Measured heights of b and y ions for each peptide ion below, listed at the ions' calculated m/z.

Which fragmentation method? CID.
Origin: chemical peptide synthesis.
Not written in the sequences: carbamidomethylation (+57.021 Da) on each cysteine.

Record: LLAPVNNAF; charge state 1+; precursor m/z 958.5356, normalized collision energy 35
465.209 2 y4
494.334 3 b5
608.377 3 b6
661.330 100 y6
722.420 6 b7
732.367 52 y7
793.457 22 b8

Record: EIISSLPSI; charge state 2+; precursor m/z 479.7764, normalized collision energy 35
219.134 8 y2
243.134 2 b2
316.187 100 y3
356.218 6 b3
429.271 18 y4
443.250 11 b4
516.303 5 y5
530.282 9 b5
603.335 21 y6
643.366 65 b6
716.419 8 y7
740.419 6 b7
827.451 22 b8

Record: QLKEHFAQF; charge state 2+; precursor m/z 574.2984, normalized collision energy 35
166.086 3 y1
242.150 1 b2
294.145 4 y2
365.182 2 y3
370.245 2 b3
392.211 1 b6^2
427.730 5 b7^2
453.727 100 y7^2
491.759 22 b8^2
499.287 7 b4
510.269 2 y8^2
512.250 4 y4
636.346 2 b5
649.309 1 y5
778.352 3 y6
783.415 1 b6
854.452 3 b7
906.447 13 y7
982.510 3 b8

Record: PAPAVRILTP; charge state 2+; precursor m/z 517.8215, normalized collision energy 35
169.097 8 b2
217.118 13 y2
266.150 1 b3
337.187 2 b4
349.732 2 y6^2
353.224 3 b7^2
385.250 2 y7^2
409.766 6 b8^2
433.777 100 y8^2
436.255 6 b5
443.286 12 y4
460.290 60 b9^2
469.295 9 y9^2
599.388 3 y5
698.456 4 y6
705.441 3 b7
769.493 4 y7
818.525 26 b8
866.546 36 y8
919.572 22 b9

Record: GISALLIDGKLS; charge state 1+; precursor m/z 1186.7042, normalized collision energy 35
442.266 4 b5
519.277 3 y5
555.350 14 b6
632.361 4 y6
668.434 12 b7
745.445 3 y7
783.461 7 b8
840.483 6 b9
858.529 2 y8
929.567 1 y9
968.578 17 b10
1016.599 4 y10
1081.662 100 b11

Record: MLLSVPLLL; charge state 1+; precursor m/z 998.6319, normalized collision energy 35
358.270 2 y3
455.323 100 y4
544.316 10 b5
554.391 5 y5
641.423 5 y6
754.507 13 y7
867.591 35 y8

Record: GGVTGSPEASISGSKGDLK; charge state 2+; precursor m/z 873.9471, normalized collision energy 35
260.197 16 y2
315.166 3 b4
372.188 2 b5
375.224 1 y3
432.245 14 y4
459.220 13 b6
531.793 3 y11^2
560.340 5 y5
644.841 15 y13^2
647.372 6 y6
658.328 1 b15^2
685.315 3 b8
686.839 4 b16^2
688.357 16 y14^2
704.394 14 y7
716.868 23 y15^2
744.352 4 b17^2
756.352 5 b9
767.391 39 y16^2
791.426 38 y8
800.894 3 b18^2
816.926 8 y17^2
843.384 6 b10
845.436 5 y18^2
904.510 13 y9
956.468 3 b11
991.542 24 y10
1043.500 3 b12
1062.579 23 y11
1100.522 1 b13
1187.554 2 b14
1191.622 6 y12
1288.674 100 y13
1315.649 4 b15
1375.706 7 y14
1432.728 12 y15
1487.697 49 b17
1533.776 2 y16
1600.781 5 b18

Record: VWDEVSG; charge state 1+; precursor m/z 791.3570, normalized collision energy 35
286.155 3 b2
391.182 1 y4
401.182 9 b3
506.209 3 y5
530.225 31 b4
629.293 100 b5
716.325 31 b6

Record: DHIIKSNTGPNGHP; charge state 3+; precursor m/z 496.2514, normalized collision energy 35
253.093 60 b2
261.127 5 y5^2
289.638 2 y6^2
310.151 2 y3
340.162 4 y7^2
347.698 11 b6^2
366.177 33 b3
397.183 4 y8^2
404.719 4 b7^2
424.194 9 y4
440.699 5 y9^2
455.243 13 b8^2
479.261 44 b4
483.754 89 b9^2
504.746 15 y10^2
521.247 18 y5
532.280 2 b10^2
561.289 38 y11^2
578.268 24 y6
589.302 7 b11^2
607.356 5 b5
617.812 78 b12^2
679.316 11 y7
686.342 100 b13^2
694.388 4 b6
793.359 2 y8
880.391 5 y9
1008.486 2 y10